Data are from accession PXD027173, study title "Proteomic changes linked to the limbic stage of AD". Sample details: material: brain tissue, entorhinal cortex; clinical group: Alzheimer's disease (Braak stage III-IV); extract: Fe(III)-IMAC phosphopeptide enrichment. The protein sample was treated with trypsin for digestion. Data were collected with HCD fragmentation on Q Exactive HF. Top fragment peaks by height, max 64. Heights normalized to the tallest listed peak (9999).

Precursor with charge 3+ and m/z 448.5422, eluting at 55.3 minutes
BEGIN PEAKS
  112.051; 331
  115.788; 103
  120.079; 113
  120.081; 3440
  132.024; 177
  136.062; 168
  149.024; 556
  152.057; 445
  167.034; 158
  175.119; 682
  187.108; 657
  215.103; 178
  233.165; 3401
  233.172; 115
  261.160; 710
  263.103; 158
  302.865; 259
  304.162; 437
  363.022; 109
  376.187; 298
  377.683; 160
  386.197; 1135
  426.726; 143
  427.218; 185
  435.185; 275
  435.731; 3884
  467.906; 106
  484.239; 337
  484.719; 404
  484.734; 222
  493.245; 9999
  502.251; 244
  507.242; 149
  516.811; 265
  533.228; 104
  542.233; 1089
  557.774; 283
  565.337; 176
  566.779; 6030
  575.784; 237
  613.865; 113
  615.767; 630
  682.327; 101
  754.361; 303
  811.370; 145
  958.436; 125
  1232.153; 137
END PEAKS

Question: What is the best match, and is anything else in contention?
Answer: LFDVGGQRS[+79.9663]ER, very high, 99%

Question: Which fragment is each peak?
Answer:
imm(F) 120.08
y1 175.12
internal DV-CO 187.11
internal DV 215.10
a2 233.17
b2 261.16
internal FD 263.10
y2 304.16
b3 376.19
y7-H3PO4^2 386.20
y7^2 435.19
y8-H3PO4^2 435.73
y8^2 484.72
y9-H3PO4^2 493.25
y9-H2O^2 533.23
y9^2 542.23
y10-H3PO4^2 566.78
y10^2 615.77

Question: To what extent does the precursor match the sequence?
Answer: That is an error of +1.3 ppm, since the calculated m/z is 448.5416.

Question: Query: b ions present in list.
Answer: b2 and b3.

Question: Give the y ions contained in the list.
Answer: y1, y2, y7, y8, y9 and y10.

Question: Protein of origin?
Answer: Guanine nucleotide-binding protein G(o) subunit alpha (GNAO1, P09471), residues 199 to 209.